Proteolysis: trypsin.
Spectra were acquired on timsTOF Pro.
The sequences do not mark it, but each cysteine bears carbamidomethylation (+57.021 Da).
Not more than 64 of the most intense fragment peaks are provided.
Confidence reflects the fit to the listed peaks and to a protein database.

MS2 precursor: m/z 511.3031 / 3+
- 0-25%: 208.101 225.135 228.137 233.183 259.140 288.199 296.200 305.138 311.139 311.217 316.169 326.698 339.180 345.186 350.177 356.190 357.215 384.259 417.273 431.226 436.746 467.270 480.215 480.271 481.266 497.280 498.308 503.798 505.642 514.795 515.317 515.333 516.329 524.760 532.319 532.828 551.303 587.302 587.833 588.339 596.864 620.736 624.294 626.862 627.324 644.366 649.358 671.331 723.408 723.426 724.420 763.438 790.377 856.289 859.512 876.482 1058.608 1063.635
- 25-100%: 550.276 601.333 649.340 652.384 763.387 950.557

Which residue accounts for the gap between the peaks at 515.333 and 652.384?
The distance between the peaks is 137.051, which fits the residue mass of histidine (H), 137.059.

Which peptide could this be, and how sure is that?
NLIQLNLAHNILR
Conf.: very strong

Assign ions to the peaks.
228.137: b2+
288.199: y2+
326.698: y5++
356.190: internal QLN
384.259: y3-NH3+
467.270: y8-NH3++
498.308: y4-NH3+
515.333: y4+
532.319: y9++
587.833: y10-NH3++
652.384: y5+
723.426: y6+
950.557: y8+
1063.635: y9+